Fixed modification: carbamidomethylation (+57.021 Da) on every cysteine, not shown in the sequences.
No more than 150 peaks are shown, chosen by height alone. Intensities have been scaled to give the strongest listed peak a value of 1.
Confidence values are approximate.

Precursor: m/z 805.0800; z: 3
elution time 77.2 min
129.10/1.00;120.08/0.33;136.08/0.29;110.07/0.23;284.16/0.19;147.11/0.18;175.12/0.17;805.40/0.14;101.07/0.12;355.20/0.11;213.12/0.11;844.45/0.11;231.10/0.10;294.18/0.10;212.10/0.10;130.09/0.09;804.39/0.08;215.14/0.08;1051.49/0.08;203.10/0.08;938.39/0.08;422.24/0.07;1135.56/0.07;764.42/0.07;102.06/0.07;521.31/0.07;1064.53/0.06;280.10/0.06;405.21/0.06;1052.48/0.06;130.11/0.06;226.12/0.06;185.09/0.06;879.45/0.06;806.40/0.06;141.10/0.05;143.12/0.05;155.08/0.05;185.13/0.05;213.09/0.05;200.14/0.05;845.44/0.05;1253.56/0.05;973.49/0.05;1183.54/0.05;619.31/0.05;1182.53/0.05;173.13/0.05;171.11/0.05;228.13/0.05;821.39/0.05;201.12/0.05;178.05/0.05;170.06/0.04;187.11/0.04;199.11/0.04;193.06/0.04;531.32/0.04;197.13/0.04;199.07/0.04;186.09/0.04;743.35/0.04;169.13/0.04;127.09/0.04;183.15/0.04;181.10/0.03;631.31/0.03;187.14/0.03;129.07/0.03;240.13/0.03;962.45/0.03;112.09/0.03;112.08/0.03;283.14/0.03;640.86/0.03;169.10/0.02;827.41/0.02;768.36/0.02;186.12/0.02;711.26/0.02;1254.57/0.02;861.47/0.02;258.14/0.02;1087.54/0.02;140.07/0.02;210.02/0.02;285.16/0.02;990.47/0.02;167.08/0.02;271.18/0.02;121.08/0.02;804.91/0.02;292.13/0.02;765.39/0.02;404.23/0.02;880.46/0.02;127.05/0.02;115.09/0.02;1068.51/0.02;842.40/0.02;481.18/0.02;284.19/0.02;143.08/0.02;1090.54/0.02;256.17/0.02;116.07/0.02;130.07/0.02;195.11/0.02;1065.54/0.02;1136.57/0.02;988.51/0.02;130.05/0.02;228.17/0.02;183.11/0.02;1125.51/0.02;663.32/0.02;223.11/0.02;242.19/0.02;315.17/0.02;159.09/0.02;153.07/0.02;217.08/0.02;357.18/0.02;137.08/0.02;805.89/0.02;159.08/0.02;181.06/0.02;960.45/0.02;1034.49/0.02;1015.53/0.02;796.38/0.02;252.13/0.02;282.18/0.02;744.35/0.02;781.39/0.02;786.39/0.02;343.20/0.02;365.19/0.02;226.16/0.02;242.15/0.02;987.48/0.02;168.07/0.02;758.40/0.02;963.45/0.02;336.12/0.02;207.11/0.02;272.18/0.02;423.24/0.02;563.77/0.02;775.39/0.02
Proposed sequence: TENNDHINLKVAGQDGSVVQFK, probability 0.65; or TENNN(+0.98)HINLKVAGQDGSVVQFK, probability 0.10; or TENN(+0.98)NHINLKVAGQDGSVVQFK, probability 0.10; or none of these, probability 0.15
Interpreted peaks (best match): imm. Q (101.07); imm. E (102.06); imm. H (110.07); imm. F (120.08); imm. F+i (121.08); y1-H2O (129.10); y1-NH3 (130.09); y1 (147.11); a2 (203.10); b2-H2O (213.09); int. VAG (228.13); b2 (231.10); y2 (294.18); int. GSVV (343.20); int. HIN (365.19); y3-H2O (404.23); y3-NH3 (405.21); y3 (422.24); int. NNDH (481.18); y4 (521.31); b11-NH3^2 (631.31); b6 (711.26); y7 (764.42); y8 (879.45); b8 (938.39); b19-H2O^2 (987.48); b9 (1051.49); b9+i (1052.48); y10 (1064.53); y10+i (1065.54); y11 (1135.56); y11+i (1136.57)

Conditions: The sample was sourced from Homo sapiens. The sample: material: peripheral blood mononuclear cells; treatment: inflammatory stimulation plus dexamethasone; extract: nuclear proteins; method: Q Exactive LC-MS/MS. The proteins underwent trypsin digestion. Precursors were fragmented using HCD.